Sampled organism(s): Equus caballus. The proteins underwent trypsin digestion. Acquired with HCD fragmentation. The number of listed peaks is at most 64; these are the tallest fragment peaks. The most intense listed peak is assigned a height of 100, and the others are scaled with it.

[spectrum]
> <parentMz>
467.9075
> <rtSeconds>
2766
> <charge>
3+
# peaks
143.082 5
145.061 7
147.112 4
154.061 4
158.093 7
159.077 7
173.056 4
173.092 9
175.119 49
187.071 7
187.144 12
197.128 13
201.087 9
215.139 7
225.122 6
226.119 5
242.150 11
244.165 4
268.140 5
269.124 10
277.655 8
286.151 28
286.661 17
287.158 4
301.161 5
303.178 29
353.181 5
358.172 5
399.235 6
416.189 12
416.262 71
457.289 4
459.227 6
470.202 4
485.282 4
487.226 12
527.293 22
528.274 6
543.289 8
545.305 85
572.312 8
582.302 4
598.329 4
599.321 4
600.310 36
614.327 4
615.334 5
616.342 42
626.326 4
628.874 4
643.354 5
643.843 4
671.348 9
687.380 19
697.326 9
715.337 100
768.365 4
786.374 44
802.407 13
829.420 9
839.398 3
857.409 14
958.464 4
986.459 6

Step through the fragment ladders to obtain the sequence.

The precursor ion at m/z 467.9075 carries charge 3+, so its neutral mass is 1400.701 Da.

y ladder as read from the C-terminus, with water plus a proton (19.018) as the base:
y1 175.119: +156.101 = R
y2 303.178: +128.059 = Q
y3 416.262: +113.084 = L/I
y4 545.305: +129.043 = E
y5 616.342: +71.037 = A
y6 687.380: +71.038 = A
y7 802.407: +115.027 = D
Last y ion to whole peptide (MH+): 599.30 = a gap of unknown composition

b-ion ladder, read starting at the N-terminus, from a single proton (1.007):
b2 173.056: +172.049 = a gap consistent with D + G
b4 416.189: +243.133 = a gap consistent with D + K, or R + S
b5 487.226: +71.037 = A
b6 600.310: +113.084 = L/I
b7 715.337: +115.027 = D
b8 786.374: +71.037 = A
b9 857.409: +71.035 = A
b10 986.459: +129.050 = E
From the last b ion up to MH+ less water: 397.24 = a gap of unknown composition

Sequence with mass gaps: [gap 172.049][gap 243.133]ALDAAELQR. Mass does not tell L from I, so L stands for either.

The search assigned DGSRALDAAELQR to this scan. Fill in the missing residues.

172.049: DG, 172.048 by calculation
243.133: SR, 243.133 by calculation
Whole peptide: calculated 1400.701 Da, measured 1400.701.

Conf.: almost certain
Fragment matches: 715.34 b7, 545.31 y4, 416.26 y3, 175.12 y1, 786.37 b8, 616.34 y5, 600.31 b6, 303.18 y2, 286.15 y2-NH3, 527.29 y4-H2O, 687.38 y6, 857.41 b9, 802.41 y7, 487.23 b5, 416.19 b4, 242.15 internal LQ, 173.09 internal AE-CO, 829.42 a9, 697.33 b7-H2O, 201.09 internal AE, 572.31 a6, 145.06 a2, 158.09 y1-NH3, 159.08 internal DA-CO, 187.07 internal DA, 399.24 y3-NH3, 986.46 b10, 528.27 y4-NH3, 301.16 internal GSR, 615.33 y11^2+, 358.17 b7^2+, 143.08 internal AA, 643.84 y12^2+, 598.33 y5-H2O, 470.20 b5-NH3, 768.37 b8-H2O, 173.06 b2, 599.32 y5-NH3, 958.46 a10, 582.30 b6-H2O, 839.40 b9-H2O